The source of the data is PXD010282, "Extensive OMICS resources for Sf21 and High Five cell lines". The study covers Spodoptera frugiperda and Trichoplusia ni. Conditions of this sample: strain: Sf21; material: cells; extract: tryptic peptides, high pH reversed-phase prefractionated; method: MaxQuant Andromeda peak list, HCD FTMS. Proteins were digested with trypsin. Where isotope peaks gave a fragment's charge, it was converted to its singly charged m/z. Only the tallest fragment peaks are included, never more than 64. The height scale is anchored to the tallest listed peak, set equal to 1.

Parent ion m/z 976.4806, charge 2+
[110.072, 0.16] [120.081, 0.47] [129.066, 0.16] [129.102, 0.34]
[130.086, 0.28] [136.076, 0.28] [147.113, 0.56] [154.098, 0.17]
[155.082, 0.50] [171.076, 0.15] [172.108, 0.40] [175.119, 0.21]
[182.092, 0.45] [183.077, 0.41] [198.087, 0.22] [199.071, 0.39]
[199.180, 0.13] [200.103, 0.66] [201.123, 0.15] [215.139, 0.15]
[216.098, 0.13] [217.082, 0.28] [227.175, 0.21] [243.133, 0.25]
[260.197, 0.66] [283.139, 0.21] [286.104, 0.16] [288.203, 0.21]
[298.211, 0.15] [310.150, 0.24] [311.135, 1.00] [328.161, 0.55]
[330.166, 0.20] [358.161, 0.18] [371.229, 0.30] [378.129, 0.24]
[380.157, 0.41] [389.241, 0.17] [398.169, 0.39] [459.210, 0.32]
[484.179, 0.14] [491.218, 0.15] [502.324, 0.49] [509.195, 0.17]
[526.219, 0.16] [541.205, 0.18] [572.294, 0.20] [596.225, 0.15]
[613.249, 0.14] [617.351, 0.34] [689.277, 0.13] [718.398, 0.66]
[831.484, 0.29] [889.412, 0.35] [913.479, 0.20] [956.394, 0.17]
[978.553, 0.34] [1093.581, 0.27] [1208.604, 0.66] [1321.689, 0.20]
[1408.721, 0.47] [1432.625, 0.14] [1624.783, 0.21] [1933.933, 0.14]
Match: QAQSESIDDFITDLELK
How sure: toss-up
Lower-ranked matches: QAQSESIDDFITDLEIK - toss-up
Observed mass: 1950.947 Da
Fragment annotation, taking the likeliest candidate:
y1	147.11
y2	260.20
y3	389.24
y4	502.32
y5	617.35
y6	718.40
y7	831.48
y8	978.55
y9	1093.58
y10	1208.60
y11	1321.69
y12	1408.72
y14	1624.78
b2	200.10
b3	328.16
y1-H2O	129.10
y1-NH3	130.09
y3-H2O	371.23
b2-H2O	182.09
b2-NH3	183.08
b3-H2O	310.15
b3-NH3	311.14
b4-NH3	398.17
b9-H2O	956.39
b13-H2O	1432.63
a2	172.11
QS-H2O internal	198.09
SE-H2O internal	199.07
SI internal	201.12
IT internal	215.14
QS internal	216.10
SE internal	217.08
LE internal	243.13
ESI internal	330.17
DLE internal	358.16
DDF internal	378.13
TDLE internal	459.21
Imm-F	120.08